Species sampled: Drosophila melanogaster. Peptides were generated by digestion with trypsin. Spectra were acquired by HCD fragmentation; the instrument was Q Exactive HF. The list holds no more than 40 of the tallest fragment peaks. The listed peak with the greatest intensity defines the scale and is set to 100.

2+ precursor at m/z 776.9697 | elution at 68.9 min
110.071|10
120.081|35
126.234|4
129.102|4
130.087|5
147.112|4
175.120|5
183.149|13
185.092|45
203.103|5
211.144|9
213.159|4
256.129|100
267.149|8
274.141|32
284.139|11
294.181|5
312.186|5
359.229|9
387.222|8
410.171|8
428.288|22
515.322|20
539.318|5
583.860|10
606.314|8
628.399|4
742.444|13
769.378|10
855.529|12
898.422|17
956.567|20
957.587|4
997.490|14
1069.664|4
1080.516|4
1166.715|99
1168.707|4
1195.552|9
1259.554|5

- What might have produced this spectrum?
  1) TTALPLTLNISPLAK [99%]

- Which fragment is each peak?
  147.112 (y1 +K), 428.288 (y4 +PLA), 515.322 (y5 +S), 628.399 (y6 +I), 742.444 (y7 +N), 855.529 (y8 +L), 956.567 (y9 +T), 1069.664 (y10 +L), 1166.715 (y11 +P), 583.860 (y11^2), 203.103 (b2 +TT), 274.141 (b3 +A), 387.222 (b4 +L), 129.102 (y1-H2O), 130.087 (y1-NH3), 185.092 (b2-H2O), 256.129 (b3-H2O), 359.229 (a4), 183.149 (internal LP-CO), 211.144 (internal LP), 539.318 (internal PLTLN)
Probable second peptide in the scan: FFDM(ox)VEYFFHR, 2+, precursor 777.35. Ions: 175.120 (y1), 410.171 (b3), 606.314 (y4), 769.378 (y5), 898.422 (y6), 997.490 (y7), 1259.554 (y9)